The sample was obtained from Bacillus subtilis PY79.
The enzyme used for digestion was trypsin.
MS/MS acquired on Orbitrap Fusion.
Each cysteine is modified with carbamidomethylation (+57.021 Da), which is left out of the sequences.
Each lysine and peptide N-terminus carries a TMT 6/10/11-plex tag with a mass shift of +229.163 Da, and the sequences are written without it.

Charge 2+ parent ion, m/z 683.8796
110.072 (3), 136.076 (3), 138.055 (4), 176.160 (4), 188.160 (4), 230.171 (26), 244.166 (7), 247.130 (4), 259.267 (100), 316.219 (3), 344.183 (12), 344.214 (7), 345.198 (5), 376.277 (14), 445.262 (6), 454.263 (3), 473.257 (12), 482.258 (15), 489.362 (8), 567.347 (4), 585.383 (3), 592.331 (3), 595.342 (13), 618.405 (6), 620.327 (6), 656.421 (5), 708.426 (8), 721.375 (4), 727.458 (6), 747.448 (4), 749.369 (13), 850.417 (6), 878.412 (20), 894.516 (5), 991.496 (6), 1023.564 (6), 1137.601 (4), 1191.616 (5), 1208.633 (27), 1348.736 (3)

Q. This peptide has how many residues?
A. It has 7 residues.

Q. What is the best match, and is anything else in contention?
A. NEFEEIK, 90%

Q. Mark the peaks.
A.
intact tag	230.171
a1	316.219
b1	344.214
y1	376.277
a2	445.262
b2	473.257
y2	489.362
a3	592.331
y3	618.405
b3	620.327
a4	721.375
y4	747.448
b4	749.369
a5	850.417
b5	878.412
y5	894.516
b6	991.496
y6	1023.564

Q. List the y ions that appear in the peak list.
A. y1, y2, y3, y4, y5 and y6.

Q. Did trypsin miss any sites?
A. None present.